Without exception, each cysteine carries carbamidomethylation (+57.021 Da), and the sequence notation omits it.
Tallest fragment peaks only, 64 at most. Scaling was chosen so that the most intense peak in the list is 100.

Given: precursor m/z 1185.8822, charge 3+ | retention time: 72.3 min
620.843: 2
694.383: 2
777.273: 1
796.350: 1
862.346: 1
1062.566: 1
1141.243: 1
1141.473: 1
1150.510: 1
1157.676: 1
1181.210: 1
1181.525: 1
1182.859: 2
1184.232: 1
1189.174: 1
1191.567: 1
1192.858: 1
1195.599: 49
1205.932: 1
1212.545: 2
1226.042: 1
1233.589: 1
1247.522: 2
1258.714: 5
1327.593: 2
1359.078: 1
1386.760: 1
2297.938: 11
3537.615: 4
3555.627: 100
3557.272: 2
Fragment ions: y12-H2O++ = 620.843; y10+ = 1062.566; b22++ = 1247.522; y12+ = 1258.714; y13+ = 1386.760; b20+ = 2297.938; p+ = 3555.627
Shortlist:
1. GQGYYDNYKEDADMADYGLQPVGTVTTTDLVR | 60%
Neutral mass: 3554.625 Da

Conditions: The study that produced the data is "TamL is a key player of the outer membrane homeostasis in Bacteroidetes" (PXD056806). Taxonomy: Flavobacterium johnsoniae. Sample conditions: medium: CYE medium. The digestion used trypsin. Measured on timsTOF Pro.